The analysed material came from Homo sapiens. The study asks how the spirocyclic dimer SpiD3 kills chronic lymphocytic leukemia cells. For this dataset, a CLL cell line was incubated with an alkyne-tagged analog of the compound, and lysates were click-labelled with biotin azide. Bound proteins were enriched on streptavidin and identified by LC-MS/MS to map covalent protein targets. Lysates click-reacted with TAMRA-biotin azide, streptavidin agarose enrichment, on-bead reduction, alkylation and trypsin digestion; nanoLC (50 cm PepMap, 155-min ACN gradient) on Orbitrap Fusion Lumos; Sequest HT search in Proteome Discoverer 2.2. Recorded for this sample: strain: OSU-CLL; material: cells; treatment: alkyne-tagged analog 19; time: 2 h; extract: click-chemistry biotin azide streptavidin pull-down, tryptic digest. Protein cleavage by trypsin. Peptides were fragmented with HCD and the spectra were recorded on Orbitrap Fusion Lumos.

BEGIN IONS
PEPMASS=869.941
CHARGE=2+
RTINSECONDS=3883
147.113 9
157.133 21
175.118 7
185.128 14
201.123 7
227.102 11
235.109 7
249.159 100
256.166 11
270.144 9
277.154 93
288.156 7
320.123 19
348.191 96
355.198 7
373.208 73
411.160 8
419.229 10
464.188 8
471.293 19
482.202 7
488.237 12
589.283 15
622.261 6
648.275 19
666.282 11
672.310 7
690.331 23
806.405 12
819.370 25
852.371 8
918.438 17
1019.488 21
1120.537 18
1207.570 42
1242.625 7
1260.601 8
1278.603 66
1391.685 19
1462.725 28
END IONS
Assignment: YIAIASTTVETTDPEK
Posterior probability: 99%
PTMs: none
Formula: C76H123N17O29
Theoretical neutral mass: 1737.8673 Da
Intensity explained: 81%
Bonds covered: 13 of 15
Organism: Homo sapiens
Precursor neutral mass: 1737.867 Da
Matched peaks: {"147.113": "y1", "373.208": "y3", "488.237": "y4", "589.283": "y5", "690.331": "y6", "819.370": "y7", "918.438": "y8", "1019.488": "y9", "1120.537": "y10", "1207.570": "y11", "1278.603": "y12", "1391.685": "y13", "1462.725": "y14", "277.154": "b2", "348.191": "b3", "355.198": "y3-H2O", "1260.601": "y12-H2O", "249.159": "a2", "157.133": "internal IA-CO", "185.128": "internal IA", "201.123": "internal TV", "227.102": "internal PE", "256.166": "internal AIA"}